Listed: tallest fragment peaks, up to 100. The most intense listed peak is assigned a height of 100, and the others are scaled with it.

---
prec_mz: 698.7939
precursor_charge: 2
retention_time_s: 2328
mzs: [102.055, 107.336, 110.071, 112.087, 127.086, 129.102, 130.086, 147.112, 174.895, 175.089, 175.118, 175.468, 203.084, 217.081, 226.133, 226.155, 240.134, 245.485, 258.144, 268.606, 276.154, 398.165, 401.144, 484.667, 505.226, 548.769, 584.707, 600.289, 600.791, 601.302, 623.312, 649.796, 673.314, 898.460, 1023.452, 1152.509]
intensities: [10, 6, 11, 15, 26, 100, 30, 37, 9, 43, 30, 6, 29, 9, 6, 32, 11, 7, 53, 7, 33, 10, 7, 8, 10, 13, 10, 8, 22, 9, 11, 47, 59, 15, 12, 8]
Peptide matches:
1) AMDT(ph)PKPAGGDEK (prob. 99%)
Modifications: phosphorylation on T4; Chemical formula: C54H90N15O24PS; Monoisotopic mass: 1395.5741 Da; Matched intensity: 65%; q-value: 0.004
Assignments:
129.102: y1-H2O
673.314: y7
258.144: y2-H2O
175.089: a2
147.112: y1
276.154: y2
226.155: int. PK
130.086: y1-NH3
203.084: b2
898.460: y9
548.769: y11-H3PO4++
1023.452: b11-H3PO4
102.055: Imm-E
398.165: int. PAGGD
505.226: y5
401.144: b4-H3PO4

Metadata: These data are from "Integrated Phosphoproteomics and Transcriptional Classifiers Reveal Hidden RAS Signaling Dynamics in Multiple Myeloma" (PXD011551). Species: Homo sapiens. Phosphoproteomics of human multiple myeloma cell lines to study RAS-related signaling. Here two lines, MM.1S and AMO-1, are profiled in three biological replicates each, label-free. The sample: health: multiple myeloma; strain: AMO-1; extract: phosphopeptide enrichment (Fe3+-IMAC). Proteins were digested with trypsin. Recorded with HCD fragmentation (instrument: Q Exactive Plus).